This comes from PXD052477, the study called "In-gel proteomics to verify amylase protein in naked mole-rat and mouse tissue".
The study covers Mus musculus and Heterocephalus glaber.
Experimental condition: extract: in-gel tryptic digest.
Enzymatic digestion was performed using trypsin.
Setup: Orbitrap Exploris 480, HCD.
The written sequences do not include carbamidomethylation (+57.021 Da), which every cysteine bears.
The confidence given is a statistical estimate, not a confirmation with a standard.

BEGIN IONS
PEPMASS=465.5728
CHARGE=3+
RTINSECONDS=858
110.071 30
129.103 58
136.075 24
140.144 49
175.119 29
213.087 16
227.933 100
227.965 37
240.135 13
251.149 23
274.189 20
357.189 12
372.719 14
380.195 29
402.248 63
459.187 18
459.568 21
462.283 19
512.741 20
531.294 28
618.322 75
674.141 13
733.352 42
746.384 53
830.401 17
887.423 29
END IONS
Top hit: EKLHGPDSEQVR 99%
Modifications: none; Formula: C58H95N19O21; Monoisotopic mass: 1393.6950 Da; Precursor error: +1.1 ppm; Intensity explained: 53%; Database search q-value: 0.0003
Annotation: {"immonium H": 110.071, "y1": 175.119, "internal-PD": 213.087, "b2-H2O": 240.135, "internal-LH": 251.149, "y2": 274.189, "b7-H2O(2+)": 380.195, "y3": 402.248, "p-H2O(3+)": 459.568, "y9(2+)": 512.741, "y4": 531.294, "y5": 618.322, "y6": 733.352, "y7": 830.401, "y8": 887.423}